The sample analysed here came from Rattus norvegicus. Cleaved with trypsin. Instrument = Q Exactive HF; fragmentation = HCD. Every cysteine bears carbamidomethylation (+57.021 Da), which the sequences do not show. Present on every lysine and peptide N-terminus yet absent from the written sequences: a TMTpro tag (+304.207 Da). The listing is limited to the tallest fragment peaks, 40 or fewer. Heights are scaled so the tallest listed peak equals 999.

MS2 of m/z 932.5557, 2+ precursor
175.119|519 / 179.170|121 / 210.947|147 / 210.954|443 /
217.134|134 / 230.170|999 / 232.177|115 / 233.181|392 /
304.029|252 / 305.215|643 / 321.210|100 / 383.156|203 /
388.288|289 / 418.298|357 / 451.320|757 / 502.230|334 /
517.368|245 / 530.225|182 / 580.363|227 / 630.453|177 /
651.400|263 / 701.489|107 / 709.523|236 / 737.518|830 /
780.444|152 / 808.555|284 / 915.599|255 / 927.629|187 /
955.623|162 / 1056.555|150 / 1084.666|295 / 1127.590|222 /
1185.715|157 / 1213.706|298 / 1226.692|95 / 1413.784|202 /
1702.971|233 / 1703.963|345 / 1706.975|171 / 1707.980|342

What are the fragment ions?
451.320 is y1 +K, 580.363 is y2 +E, 651.400 is y3 +A, 780.444 is y4 +E, 1056.555 is y6 +FE, 1127.590 is y7 +A, 737.518 is b1 +K, 808.555 is b2 +A, 955.623 is b3 +F, 1084.666 is b4 +E, 1213.706 is b5 +E, 1413.784 is b7 +AE, 709.523 is a1, 927.629 is a3, 1185.715 is a5, 305.215 is cleaved tag

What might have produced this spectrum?
KAFEEAEK, 99%

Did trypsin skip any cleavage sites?
Missed after K1; count 1.

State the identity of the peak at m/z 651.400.
For m/z 651.400, the assignment is y3: the last 3 residues (AEK), charge 1+.

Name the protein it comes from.
Transitional endoplasmic reticulum ATPase (Vcp, P46462), residues 288 to 295.